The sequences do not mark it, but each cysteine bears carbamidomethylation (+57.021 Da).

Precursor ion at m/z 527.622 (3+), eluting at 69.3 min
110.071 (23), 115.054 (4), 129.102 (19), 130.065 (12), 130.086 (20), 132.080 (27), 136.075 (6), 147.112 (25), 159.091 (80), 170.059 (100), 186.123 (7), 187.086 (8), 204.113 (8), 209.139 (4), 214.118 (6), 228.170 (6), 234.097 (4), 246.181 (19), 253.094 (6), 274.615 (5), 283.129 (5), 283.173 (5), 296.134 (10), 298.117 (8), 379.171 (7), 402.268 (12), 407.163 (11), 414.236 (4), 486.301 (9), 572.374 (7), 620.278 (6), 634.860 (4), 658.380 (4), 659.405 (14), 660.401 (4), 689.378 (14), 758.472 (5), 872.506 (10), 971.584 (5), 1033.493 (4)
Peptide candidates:
1) WQGTHVNVSGIGVVK, probability 99%
Elemental formula: C71H113N21O20
Theoretical neutral mass: 1579.8471 Da
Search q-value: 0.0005
Neutral mass: 1579.844 Da
Stretches of unproven order: W1-H5, G10-I11, G12-V13
What each peak is:
110.071 23 imm. H
115.054 4 unassigned
129.102 19 y1-H2O
130.065 12 unassigned
130.086 20 y1-NH3
132.080 27 unassigned
136.075 6 unassigned
147.112 25 y1
159.091 80 imm. W
170.059 100 unassigned
186.123 7 internal VN-CO
187.086 8 unassigned
204.113 8 unassigned
209.139 4 unassigned
214.118 6 internal VN
228.170 6 y2-H2O
234.097 4 unassigned
246.181 19 y2
253.094 6 unassigned
274.615 5 unassigned
283.129 5 unassigned
283.173 5 unassigned
296.134 10 internal GTH
298.117 8 b2-NH3
379.171 7 unassigned
402.268 12 y4
407.163 11 unassigned
414.236 4 unassigned
486.301 9 y10(2+)
572.374 7 y6
620.278 6 unassigned
634.860 4 unassigned
658.380 4 unassigned
659.405 14 y7
660.401 4 unassigned
689.378 14 y14-NH3(2+)
758.472 5 y8
872.506 10 y9
971.584 5 y10
1033.493 4 unassigned

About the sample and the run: Enzyme used for proteolysis: trypsin. Recorded with HCD fragmentation (instrument: Q Exactive).